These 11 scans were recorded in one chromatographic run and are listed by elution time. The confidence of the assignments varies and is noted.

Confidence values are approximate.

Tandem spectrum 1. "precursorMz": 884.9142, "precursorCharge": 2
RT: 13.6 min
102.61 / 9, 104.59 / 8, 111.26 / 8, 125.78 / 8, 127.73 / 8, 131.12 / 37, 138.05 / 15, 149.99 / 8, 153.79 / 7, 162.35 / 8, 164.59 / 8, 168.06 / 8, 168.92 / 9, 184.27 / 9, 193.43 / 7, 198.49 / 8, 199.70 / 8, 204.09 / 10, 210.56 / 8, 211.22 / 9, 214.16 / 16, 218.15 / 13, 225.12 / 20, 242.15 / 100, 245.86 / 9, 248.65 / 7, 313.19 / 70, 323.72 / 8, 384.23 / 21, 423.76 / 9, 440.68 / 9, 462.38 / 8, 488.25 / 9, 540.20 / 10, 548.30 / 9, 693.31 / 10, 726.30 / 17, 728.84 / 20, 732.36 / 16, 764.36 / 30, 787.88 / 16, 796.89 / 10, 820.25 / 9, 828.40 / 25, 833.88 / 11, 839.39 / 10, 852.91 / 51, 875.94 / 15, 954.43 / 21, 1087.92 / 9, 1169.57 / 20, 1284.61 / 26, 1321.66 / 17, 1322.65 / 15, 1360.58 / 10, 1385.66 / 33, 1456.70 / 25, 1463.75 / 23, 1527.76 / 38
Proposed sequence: IQAATDSKDISNC[Carbamidomethyl]M[Oxidation]AK
Conf.: 0.90
Close rivals: none
Peak labels: 218.15 -> y2, 726.30 -> y6, 839.39 -> y7, 693.31 -> y12^2, 728.84 -> y13^2, 764.36 -> y14^2, 242.15 -> b2, 313.19 -> b3, 384.23 -> b4, 225.12 -> b2-NH3, 214.16 -> a2

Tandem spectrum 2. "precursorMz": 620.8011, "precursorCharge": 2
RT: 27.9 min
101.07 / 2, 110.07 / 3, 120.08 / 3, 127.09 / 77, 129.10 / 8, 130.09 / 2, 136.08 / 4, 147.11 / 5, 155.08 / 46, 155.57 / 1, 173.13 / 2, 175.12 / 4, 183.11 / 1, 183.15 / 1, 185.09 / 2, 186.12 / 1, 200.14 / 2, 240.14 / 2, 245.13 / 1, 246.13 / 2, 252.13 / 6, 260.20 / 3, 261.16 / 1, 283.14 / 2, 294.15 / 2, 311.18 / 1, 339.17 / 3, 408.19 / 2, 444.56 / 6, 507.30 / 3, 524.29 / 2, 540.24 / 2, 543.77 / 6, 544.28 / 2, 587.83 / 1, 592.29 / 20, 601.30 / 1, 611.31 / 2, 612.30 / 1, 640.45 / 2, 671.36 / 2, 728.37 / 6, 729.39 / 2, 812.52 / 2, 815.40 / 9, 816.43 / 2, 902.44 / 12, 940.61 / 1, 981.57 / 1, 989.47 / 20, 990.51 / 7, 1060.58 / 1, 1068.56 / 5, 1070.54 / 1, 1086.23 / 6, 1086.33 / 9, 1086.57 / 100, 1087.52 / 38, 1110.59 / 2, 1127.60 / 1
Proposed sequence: GPPSSSGFYVSR
Conf.: 0.99
Close rivals: none
Peak labels: 175.12 -> y1, 524.29 -> y4, 671.36 -> y5, 728.37 -> y6, 815.40 -> y7, 902.44 -> y8, 989.47 -> y9, 543.77 -> y10^2, 592.29 -> y11^2, 155.08 -> b2, 252.13 -> b3, 339.17 -> b4, 245.13 -> y2-NH3, 408.19 -> b5-H2O, 127.09 -> a2, 185.09 -> int PS, 120.08 -> imm F, 136.08 -> imm Y

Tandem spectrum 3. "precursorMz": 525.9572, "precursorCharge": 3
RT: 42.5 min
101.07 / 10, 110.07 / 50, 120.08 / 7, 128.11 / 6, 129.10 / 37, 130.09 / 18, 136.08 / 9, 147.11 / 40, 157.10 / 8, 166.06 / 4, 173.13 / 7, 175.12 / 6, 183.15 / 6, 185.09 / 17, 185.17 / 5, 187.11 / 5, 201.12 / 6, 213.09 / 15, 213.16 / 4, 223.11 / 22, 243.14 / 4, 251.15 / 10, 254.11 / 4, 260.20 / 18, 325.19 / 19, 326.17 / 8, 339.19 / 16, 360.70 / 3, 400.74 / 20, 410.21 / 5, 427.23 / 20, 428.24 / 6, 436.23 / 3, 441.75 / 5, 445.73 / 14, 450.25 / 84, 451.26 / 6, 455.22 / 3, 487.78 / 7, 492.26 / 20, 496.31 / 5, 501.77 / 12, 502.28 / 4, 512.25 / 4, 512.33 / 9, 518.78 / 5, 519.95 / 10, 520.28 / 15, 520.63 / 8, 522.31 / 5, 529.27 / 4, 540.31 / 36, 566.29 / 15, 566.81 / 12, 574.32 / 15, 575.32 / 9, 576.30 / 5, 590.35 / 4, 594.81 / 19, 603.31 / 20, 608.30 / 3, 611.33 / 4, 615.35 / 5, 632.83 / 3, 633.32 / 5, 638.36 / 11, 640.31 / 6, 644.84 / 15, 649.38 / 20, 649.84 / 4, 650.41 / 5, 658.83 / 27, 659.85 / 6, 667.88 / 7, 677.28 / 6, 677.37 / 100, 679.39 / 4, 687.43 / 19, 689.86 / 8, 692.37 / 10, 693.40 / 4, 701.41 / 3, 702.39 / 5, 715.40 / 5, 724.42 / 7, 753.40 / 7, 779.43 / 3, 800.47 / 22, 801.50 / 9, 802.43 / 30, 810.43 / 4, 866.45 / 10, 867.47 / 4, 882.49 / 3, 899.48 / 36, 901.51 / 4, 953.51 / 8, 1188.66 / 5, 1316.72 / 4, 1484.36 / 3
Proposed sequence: [Acetyl]-LRDLHPDLEGQLK
Conf.: 0.99
Close rivals: none
Peak labels: 147.11 -> y1, 260.20 -> y2, 574.32 -> y5, 802.43 -> y7, 899.48 -> y8, 450.25 -> y8^2, 575.32 -> y10^2, 632.83 -> y11^2, 427.23 -> b3, 540.31 -> b4, 677.37 -> b5, 339.19 -> b5^2, 501.77 -> b8^2, 566.29 -> b9^2, 594.81 -> b10^2, 658.83 -> b11^2, 129.10 -> y1-H2O, 130.09 -> y1-NH3, 566.81 -> y10-NH3^2, 436.23 -> b7-H2O^2, 128.11 -> a1, 649.38 -> a5, 519.95 -> precursor-H2O^3, 520.28 -> precursor-NH3^3, 185.09 -> int PD-CO, 213.09 -> int PD, 243.14 -> int LE, 251.15 -> int LH, 326.17 -> int PDL, 101.07 -> imm Q, 110.07 -> imm H

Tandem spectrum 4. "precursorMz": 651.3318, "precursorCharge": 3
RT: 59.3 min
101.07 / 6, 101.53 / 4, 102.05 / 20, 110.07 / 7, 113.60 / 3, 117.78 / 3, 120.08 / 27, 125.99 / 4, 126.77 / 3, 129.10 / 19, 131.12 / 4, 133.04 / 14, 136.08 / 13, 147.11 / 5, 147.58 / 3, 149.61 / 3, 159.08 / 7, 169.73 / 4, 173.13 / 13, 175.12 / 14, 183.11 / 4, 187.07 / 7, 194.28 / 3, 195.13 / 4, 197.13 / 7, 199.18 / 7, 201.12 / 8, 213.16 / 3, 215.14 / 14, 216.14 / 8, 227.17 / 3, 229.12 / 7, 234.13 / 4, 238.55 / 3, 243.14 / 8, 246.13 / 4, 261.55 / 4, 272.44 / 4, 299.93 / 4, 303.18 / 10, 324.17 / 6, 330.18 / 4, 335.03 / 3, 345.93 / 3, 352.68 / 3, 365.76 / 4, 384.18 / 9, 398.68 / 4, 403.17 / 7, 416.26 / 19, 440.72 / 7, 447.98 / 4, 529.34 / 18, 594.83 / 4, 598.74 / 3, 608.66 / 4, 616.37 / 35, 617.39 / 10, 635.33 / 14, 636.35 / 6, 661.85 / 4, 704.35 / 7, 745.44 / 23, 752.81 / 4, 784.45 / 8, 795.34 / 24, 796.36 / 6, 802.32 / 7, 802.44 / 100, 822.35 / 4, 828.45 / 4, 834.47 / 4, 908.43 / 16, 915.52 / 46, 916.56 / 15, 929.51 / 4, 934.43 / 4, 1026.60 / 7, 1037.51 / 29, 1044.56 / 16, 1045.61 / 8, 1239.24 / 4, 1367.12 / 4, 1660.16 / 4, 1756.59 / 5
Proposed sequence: SKNFSAC[Carbamidomethyl]LELGESLLQR
Conf.: 0.99
Close rivals: none
Peak labels: 175.12 -> y1, 303.18 -> y2, 416.26 -> y3, 529.34 -> y4, 616.37 -> y5, 802.44 -> y7, 915.52 -> y8, 1044.56 -> y9, 216.14 -> b2, 330.18 -> b3, 795.34 -> b7, 908.43 -> b8, 159.08 -> int SA, 173.13 -> int SL-CO, 183.11 -> int SL-H2O, 187.07 -> int GE, 199.18 -> int LL-CO, 201.12 -> int SL, 227.17 -> int LL, 101.07 -> imm Q, 102.05 -> imm E, 120.08 -> imm F, 133.04 -> imm C(cam)

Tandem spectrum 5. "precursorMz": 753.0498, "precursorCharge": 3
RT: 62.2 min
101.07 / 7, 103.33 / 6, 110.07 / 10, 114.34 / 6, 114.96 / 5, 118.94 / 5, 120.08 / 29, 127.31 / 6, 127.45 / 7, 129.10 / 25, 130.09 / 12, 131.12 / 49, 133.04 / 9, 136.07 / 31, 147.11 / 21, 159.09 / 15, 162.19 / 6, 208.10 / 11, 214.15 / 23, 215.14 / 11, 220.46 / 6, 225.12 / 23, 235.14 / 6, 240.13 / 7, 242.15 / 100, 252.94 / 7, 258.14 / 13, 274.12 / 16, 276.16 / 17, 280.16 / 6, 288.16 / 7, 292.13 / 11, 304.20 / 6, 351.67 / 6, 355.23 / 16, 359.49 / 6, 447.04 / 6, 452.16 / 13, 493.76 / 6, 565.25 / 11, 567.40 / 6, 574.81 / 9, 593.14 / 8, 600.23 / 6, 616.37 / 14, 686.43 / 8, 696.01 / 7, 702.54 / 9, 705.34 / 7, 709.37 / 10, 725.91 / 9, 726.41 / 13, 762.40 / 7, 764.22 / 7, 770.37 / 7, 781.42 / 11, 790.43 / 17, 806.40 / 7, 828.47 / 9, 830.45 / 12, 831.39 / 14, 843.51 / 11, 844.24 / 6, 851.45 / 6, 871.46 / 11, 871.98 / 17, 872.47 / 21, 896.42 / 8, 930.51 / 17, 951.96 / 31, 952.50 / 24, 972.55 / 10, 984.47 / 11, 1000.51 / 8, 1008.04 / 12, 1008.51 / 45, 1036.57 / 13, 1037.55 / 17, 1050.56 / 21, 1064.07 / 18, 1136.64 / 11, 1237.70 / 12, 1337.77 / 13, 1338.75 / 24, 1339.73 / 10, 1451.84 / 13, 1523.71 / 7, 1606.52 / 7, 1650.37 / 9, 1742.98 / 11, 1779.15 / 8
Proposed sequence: LQLC[Carbamidomethyl]YQ[Deamidated]LTTVGKFEEAVEK
Conf.: 0.90
Close rivals: none
Peak labels: 147.11 -> y1, 276.16 -> y2, 288.16 -> y5^2, 725.91 -> y13^2, 951.96 -> y16^2, 1008.51 -> y17^2, 242.15 -> b2, 355.23 -> b3, 129.10 -> y1-H2O, 130.09 -> y1-NH3, 258.14 -> y2-H2O, 781.42 -> y14-H2O^2, 225.12 -> b2-NH3, 214.15 -> a2, 101.07 -> imm Q, 120.08 -> imm F, 133.04 -> imm C(cam), 136.07 -> imm Y, 726.41 -> y13^2 M+1

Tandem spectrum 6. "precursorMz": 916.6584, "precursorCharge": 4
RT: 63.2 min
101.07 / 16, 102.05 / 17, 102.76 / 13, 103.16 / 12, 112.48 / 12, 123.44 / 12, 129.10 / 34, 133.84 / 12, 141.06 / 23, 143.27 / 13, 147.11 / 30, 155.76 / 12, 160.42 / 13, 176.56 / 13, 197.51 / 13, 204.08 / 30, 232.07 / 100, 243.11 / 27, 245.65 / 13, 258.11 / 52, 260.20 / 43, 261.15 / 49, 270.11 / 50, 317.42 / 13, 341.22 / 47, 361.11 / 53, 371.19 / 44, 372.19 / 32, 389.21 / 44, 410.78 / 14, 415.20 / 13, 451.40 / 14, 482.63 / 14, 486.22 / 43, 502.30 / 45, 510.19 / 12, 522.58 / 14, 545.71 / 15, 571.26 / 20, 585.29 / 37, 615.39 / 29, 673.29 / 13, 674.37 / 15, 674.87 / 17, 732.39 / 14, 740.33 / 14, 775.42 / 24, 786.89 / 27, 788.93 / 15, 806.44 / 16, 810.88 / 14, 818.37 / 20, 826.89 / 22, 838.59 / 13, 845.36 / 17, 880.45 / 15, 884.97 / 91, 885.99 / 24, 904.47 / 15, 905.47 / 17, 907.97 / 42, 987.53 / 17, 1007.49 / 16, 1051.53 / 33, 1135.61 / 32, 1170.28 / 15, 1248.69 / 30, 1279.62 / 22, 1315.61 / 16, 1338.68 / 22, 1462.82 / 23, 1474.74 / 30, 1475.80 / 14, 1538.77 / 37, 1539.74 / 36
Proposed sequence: AC[Carbamidomethyl]EPIIQNFC[Carbamidomethyl]HDVADNQIDSGDLM[Oxidation]EC[Carbamidomethyl]LIQNK
Conf.: 0.90
Close rivals: none
Peak labels: 147.11 -> y1, 261.15 -> y2, 389.21 -> y3, 502.30 -> y4, 615.39 -> y5, 775.42 -> y6, 904.47 -> y7, 1279.62 -> y10, 232.07 -> b2, 361.11 -> b3, 571.26 -> b5, 129.10 -> y1-H2O, 372.19 -> y3-NH3, 204.08 -> a2, 101.07 -> imm Q, 102.05 -> imm E, 905.47 -> y7 M+1

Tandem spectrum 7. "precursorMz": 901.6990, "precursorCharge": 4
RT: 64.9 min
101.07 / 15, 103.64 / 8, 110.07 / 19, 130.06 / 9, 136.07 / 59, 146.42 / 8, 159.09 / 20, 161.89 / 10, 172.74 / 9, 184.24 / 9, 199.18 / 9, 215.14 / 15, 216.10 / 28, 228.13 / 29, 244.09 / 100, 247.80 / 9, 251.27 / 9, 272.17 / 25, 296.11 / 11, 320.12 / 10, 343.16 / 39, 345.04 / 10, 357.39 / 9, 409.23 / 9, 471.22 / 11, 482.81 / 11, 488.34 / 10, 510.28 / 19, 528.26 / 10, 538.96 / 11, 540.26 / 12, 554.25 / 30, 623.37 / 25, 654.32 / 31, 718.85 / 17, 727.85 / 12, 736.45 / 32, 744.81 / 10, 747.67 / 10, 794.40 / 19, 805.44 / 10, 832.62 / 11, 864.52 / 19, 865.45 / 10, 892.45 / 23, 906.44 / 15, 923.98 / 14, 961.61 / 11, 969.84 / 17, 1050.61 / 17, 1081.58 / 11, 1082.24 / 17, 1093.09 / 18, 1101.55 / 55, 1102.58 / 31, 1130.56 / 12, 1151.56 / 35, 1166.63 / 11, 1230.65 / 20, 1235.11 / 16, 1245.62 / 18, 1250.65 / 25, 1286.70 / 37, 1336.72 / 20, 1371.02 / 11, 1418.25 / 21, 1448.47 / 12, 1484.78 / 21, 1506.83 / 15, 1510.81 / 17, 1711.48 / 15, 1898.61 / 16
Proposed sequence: NEVQLN[Deamidated]AYVLQEPPKGETYTYDWQLITHPR
Conf.: 0.35
Close rivals: NEVQLNAYVLQEPPKGETYTYDWQLITHPR at M+1 (0.25); NEVQLNAYVLQ[Deamidated]EPPKGETYTYDWQLITHPR (0.25); anything else (0.15)
Peak labels (top candidate): 272.17 -> y2, 409.23 -> y3, 510.28 -> y4, 623.37 -> y5, 736.45 -> y6, 864.52 -> y7, 1101.55 -> y18^2, 244.09 -> b2, 343.16 -> b3, 471.22 -> b4, 216.10 -> a2, 101.07 -> imm Q, 110.07 -> imm H, 136.07 -> imm Y, 159.09 -> imm W

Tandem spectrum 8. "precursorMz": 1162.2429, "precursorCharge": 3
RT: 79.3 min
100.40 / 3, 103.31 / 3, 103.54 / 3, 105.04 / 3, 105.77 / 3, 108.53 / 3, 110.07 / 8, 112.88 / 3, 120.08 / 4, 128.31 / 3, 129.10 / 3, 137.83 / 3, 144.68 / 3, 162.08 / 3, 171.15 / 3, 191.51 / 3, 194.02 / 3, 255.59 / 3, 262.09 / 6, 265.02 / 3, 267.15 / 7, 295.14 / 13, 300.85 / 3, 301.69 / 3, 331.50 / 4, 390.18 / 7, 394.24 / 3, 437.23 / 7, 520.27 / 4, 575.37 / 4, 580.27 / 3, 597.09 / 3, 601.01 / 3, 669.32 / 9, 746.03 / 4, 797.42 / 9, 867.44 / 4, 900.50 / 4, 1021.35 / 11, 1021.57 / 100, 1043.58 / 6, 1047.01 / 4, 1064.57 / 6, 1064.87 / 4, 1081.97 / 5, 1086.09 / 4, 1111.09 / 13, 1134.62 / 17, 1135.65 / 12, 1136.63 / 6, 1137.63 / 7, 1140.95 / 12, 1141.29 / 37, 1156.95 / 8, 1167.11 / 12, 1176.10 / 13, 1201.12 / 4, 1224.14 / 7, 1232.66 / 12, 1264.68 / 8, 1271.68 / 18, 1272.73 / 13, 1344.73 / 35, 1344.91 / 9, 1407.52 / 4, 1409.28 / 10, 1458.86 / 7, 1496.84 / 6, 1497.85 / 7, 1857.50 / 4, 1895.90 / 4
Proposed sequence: FFLNM[Oxidation]KPEIQPSDTSYLWHIPLSYVTEGR
Conf.: 0.60
Close rivals: anything else (0.40)
Peak labels: 1134.62 -> y10, 1271.68 -> y11, 867.44 -> y14^2, 295.14 -> b2, 267.15 -> a2, 110.07 -> imm H, 120.08 -> imm F

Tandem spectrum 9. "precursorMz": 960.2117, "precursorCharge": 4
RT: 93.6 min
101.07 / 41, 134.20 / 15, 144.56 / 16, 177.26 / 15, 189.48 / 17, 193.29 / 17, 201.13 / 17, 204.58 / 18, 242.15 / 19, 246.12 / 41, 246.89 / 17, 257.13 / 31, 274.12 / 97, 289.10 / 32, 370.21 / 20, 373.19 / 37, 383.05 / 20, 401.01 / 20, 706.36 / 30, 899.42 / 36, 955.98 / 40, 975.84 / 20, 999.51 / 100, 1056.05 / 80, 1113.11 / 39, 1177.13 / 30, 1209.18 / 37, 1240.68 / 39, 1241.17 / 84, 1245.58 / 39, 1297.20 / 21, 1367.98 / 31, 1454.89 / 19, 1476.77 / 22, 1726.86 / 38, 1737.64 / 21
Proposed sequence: SWVQAQGAC[Carbamidomethyl]QELGAQLLSLASYEEEHFVANM[Oxidation]LNK
Conf.: 0.60
Close rivals: anything else (0.40)
Peak labels: 706.36 -> y6, 899.42 -> y15^2, 274.12 -> b2, 373.19 -> b3, 246.12 -> a2, 101.07 -> imm Q

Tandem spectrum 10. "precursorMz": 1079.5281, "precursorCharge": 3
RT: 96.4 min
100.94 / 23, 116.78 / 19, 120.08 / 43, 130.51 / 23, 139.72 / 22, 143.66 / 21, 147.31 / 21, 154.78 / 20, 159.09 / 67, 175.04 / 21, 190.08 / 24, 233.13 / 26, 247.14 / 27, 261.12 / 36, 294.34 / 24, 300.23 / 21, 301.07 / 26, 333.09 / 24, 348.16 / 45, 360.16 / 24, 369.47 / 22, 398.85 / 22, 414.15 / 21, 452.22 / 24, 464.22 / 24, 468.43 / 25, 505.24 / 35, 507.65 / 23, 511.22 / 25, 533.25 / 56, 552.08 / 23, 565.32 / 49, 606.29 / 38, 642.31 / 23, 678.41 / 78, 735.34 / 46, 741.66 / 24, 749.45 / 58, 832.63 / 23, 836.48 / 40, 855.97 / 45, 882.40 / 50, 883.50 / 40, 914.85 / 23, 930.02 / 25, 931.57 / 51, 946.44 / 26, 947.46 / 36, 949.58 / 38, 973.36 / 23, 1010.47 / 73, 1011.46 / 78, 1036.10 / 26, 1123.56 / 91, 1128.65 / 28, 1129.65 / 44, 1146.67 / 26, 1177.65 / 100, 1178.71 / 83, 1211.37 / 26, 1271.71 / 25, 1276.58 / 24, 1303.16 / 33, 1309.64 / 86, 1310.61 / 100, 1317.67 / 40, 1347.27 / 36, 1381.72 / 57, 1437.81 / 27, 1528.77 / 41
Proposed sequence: LHNSLIASILDPYSNAFAWLQM[Oxidation]ETSNER
Conf.: 0.60
Close rivals: anything else (0.40)
Peak labels: 505.24 -> y4, 606.29 -> y5, 452.22 -> b4, 836.48 -> b8, 1177.65 -> b11, 348.16 -> b3-NH3, 120.08 -> imm F, 159.09 -> imm W

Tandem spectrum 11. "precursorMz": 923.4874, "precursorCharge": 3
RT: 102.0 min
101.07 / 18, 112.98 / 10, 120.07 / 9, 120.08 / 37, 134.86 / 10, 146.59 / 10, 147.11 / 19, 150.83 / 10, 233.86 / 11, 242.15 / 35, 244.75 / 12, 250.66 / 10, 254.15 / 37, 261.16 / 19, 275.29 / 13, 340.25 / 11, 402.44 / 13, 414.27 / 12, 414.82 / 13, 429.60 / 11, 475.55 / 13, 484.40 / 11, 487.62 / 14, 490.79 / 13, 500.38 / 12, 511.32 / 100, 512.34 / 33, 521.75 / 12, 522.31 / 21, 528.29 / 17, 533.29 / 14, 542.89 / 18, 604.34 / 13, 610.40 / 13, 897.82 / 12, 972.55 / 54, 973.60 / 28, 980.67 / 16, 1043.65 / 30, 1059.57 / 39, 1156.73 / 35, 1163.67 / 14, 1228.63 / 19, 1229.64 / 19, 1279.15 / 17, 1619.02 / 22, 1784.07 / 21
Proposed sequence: GTLQQFVDNFFQSVLAPGHAVPPAVK at M+1
Conf.: 0.65
Close rivals: GTLQQFVDN[Deamidated]FFQSVLAPGHAVPPAVK (0.10); GTLQQFVDNFFQ[Deamidated]SVLAPGHAVPPAVK (0.10); anything else (0.15)
Peak labels (top candidate): 147.11 -> y1, 414.27 -> y4, 511.32 -> y5, 610.40 -> y6, 972.55 -> y10, 522.31 -> y11^2, 528.29 -> b5, 254.15 -> b3-H2O, 120.08 -> imm F

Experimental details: Species: Homo sapiens. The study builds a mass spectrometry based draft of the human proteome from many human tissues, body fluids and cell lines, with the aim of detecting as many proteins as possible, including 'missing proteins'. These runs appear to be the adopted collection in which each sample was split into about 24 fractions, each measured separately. Peptides were generated by digestion with trypsin. Fragmentation technique: HCD.